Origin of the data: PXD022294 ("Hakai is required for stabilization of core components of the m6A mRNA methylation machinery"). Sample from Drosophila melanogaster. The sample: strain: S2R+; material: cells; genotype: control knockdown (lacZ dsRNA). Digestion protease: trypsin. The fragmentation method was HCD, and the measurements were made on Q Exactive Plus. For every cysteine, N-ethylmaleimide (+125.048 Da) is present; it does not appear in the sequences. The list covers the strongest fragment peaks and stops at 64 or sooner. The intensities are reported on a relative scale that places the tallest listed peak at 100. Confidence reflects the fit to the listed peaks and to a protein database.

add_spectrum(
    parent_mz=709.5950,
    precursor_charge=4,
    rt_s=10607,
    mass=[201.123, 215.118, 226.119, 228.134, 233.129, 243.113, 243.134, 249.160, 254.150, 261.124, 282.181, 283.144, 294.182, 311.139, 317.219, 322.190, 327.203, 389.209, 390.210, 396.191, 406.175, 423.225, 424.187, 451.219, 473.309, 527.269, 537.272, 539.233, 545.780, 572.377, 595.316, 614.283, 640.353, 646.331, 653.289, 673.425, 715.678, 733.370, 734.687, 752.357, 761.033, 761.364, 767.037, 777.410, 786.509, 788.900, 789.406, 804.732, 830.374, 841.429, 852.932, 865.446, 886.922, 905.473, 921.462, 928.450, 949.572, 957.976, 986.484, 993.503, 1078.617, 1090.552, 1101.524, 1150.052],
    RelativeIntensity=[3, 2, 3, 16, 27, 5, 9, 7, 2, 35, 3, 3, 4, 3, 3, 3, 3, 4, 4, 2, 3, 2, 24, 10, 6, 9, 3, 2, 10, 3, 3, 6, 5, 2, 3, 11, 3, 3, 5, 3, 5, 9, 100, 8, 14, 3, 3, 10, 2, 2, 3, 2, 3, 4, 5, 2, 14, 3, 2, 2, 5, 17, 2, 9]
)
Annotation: y3 = 390.210; y4 = 527.269; y5 = 640.353; y6 = 777.410; y6^2 = 389.209; y7 = 905.473; y10^2 = 646.331; y13^2 = 788.900; y14^2 = 852.932; y15^2 = 921.462; y18^3 = 715.678; y19^2 = 1101.524; y19^3 = 734.687; y20^2 = 1150.052; y20^3 = 767.037; y21^3 = 804.732; b2 = 261.124; b3 = 424.187; b4 = 537.272; b2-18 = 243.113; b3-18 = 406.175; a2 = 233.129; a3 = 396.191; int. SL = 201.123; int. FY-28 = 283.144; int. FY = 311.139; y13^2 M+1 = 789.406
Call: [Acetyl]-AFYIPGSSEHQDAVSLWQHIHSQR
Probability: 80%
Alternatives: none